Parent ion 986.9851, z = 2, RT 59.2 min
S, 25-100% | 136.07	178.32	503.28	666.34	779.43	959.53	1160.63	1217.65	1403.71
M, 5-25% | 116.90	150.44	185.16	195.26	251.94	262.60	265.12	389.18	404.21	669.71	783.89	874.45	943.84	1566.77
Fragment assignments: 1217.65 (y11); 1403.71 (y13); 779.43 (y6); 666.34 (y5); 136.07 (imm(Y)); 1160.63 (y10); 503.28 (y4); 1566.77 (y14); 389.18 (b4-H2O); 783.89 (y14++); 404.21 (y3); 265.12 (YT internal)
Best candidate: AAYTYDAGPNAVLYVQEK
Conf.: strong
Modifications: none; Formula: C90H133N21O29; Calculated mass: 1971.9578 Da; Mass error: -1.1 ppm; Explained intensity: 70%; Bonds covered: 8 of 17; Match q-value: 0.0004; Observed mass: 1971.956 Da; Residues whose order the peaks leave open: A1-T4, D6-A7, P9-V12, Q16-K18

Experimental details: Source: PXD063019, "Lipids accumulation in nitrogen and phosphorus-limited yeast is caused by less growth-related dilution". Species listed for the study: Yarrowia lipolytica and Rhodotorula toruloides. Conditions of this sample: strain: IFO0880; material: cells; method: label-free data-dependent acquisition, Orbitrap Fusion Lumos. Proteolysis was carried out with trypsin. Fragmentation mode: HCD.